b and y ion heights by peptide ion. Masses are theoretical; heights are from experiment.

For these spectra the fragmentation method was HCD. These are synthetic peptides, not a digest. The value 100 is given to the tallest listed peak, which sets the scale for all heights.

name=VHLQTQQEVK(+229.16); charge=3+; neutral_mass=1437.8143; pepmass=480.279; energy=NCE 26
peak_mz,relative abundance [%],Ion
237.135,13,b2
238.176,8,y2^2
350.219,13,b3
354.195,15,b6^2
376.276,100,y1
418.225,15,b7^2
475.344,82,y2
478.277,26,b4
482.746,11,b8^2
579.325,10,b5
604.387,54,y3
707.383,21,b6
732.445,21,y4
835.442,13,b7
964.485,13,b8
$$$$

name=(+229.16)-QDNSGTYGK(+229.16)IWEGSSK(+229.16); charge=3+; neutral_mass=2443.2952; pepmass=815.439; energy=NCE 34
peak_mz,relative abundance [%],Ion
358.229,39,b1
376.276,35,y1
463.308,23,y2
473.256,90,b2
550.340,23,y3
587.299,23,b3
607.361,100,y4
674.331,16,b4
705.375,94,b9^2
725.427,26,y9^2
731.352,10,b5
736.404,55,y5
761.917,81,b10^2
806.959,23,y10^2
832.400,16,b6
854.957,23,b11^2
857.482,6,y11^2
885.993,13,y12^2
919.478,35,b12^2
922.483,71,y6
929.509,10,y13^2
986.531,45,y14^2
991.505,10,b14^2
995.463,10,b7
1035.021,10,b15^2
1035.567,32,y7
1044.044,32,y15^2
1052.485,3,b8
$$$$

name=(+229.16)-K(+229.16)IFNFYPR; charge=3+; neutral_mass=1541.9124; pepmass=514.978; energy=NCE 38
peak_mz,relative abundance [%],Ion
175.119,31,y1
272.172,19,y2
294.218,33,b1^2
350.760,22,b2^2
424.294,21,b3^2
435.235,7,y3
481.315,100,b4^2
554.850,59,b5^2
582.303,11,y4
587.428,4,b1
636.381,16,b6^2
696.346,13,y5
700.512,2,b2
843.415,14,y6
956.499,10,y7
961.624,3,b4
1108.692,2,b5
$$$$

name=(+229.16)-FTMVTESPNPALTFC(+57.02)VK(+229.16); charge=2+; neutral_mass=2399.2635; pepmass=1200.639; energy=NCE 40
peak_mz,relative abundance [%],Ion
376.276,74,y1
377.239,68,b1
475.344,26,y2
478.286,100,b2
609.327,97,b3
635.375,33,y3
708.395,58,b4
782.443,24,y4
809.443,31,b5
883.491,20,y5
938.485,27,b6
996.575,9,y6
1025.517,22,b7
1067.612,3,y7
1164.665,12,y8
1236.613,6,b9
1375.760,3,y10
$$$$

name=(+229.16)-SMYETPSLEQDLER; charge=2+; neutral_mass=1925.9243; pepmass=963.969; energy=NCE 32
peak_mz,relative abundance [%],Ion
175.119,74,y1
304.162,7,y2
317.202,59,b1
417.246,100,y3
448.243,56,b2
532.273,10,y4
611.306,44,b3
660.331,36,y5
740.349,98,b4
789.374,10,y6
841.396,92,b5
902.458,10,y7
989.490,8,y8
1025.481,19,b7
1086.543,82,y9
1138.565,19,b8
1187.590,46,y10
1267.608,26,b9
1316.633,31,y11
1395.666,5,b10
1479.696,34,y12
1510.693,31,b11
1610.737,20,y13
1623.777,4,b12
1752.820,10,b13
$$$$

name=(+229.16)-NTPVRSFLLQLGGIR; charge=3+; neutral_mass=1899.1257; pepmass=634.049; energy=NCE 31
peak_mz,relative abundance [%],Ion
175.119,100,y1
399.245,33,b5^2
693.409,33,b10^2
806.972,33,b13^2
$$$$

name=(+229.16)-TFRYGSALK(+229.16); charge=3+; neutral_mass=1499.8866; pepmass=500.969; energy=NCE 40
peak_mz,relative abundance [%],Ion
245.184,2,y2^2
317.697,19,b3^2
331.218,23,b1
376.276,100,y1
427.740,2,b5^2
434.260,2,y6^2
471.256,5,b6^2
478.286,22,b2
489.360,53,y2
506.774,10,b7^2
512.311,2,y7^2
560.397,24,y3
563.316,7,b8^2
585.845,6,y8^2
634.387,4,b3
647.429,15,y4
704.450,27,y5
867.514,20,y6
941.504,4,b6
1012.541,5,b7
1125.625,7,b8
$$$$

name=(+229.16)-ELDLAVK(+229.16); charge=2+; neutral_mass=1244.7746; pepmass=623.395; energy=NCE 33
peak_mz,relative abundance [%],Ion
359.213,48,b1
376.276,90,y1
472.297,12,b2
475.344,23,y2
546.381,34,y3
587.324,100,b3
659.465,59,y4
700.408,23,b4
771.445,40,b5
774.492,13,y5
870.513,31,b6
887.576,30,y6
$$$$

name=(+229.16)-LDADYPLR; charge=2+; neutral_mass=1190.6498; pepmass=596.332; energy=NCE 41
peak_mz,relative abundance [%],Ion
175.119,51,y1
288.203,3,y2
343.254,9,b1
385.256,14,y3
458.281,28,b2
529.318,10,b3
548.319,92,y4
644.345,100,b4
663.346,2,y5
734.383,17,y6
807.409,24,b5
849.410,6,y7
904.461,3,b6
$$$$

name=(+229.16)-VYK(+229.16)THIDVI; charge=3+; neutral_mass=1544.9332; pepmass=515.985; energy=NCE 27
peak_mz,relative abundance [%],Ion
132.102,8,y1
231.170,17,y2
425.284,4,b3^2
475.807,12,b4^2
544.337,100,b5^2
600.879,38,b6^2
658.392,79,b7^2
707.927,25,b8^2
$$$$

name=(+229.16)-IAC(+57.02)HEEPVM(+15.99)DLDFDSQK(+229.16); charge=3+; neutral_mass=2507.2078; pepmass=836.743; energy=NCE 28
peak_mz,relative abundance [%],Ion
343.254,5,b1
356.194,15,b4^2
376.276,33,y1
414.291,5,b2
420.715,39,b5^2
484.748,3,y6^2
485.237,100,b6^2
504.334,20,y2
533.763,44,b7^2
574.322,15,b3
583.297,43,b8^2
591.366,61,y3
656.815,28,b9^2
672.321,5,y9^2
706.393,49,y4
711.381,18,b4
714.328,66,b10^2
770.382,41,y11^2
770.870,52,b11^2
828.384,51,b12^2
834.903,2,y12^2
840.424,25,b5
853.462,51,y5
901.918,8,b13^2
959.432,11,b14^2
968.489,56,y6
969.466,89,b6
1002.948,3,b15^2
1081.573,15,y7
1165.587,8,b8
1196.600,20,y8
1343.635,11,y9
1442.703,2,y10
1539.756,5,y11
1540.734,3,b11
$$$$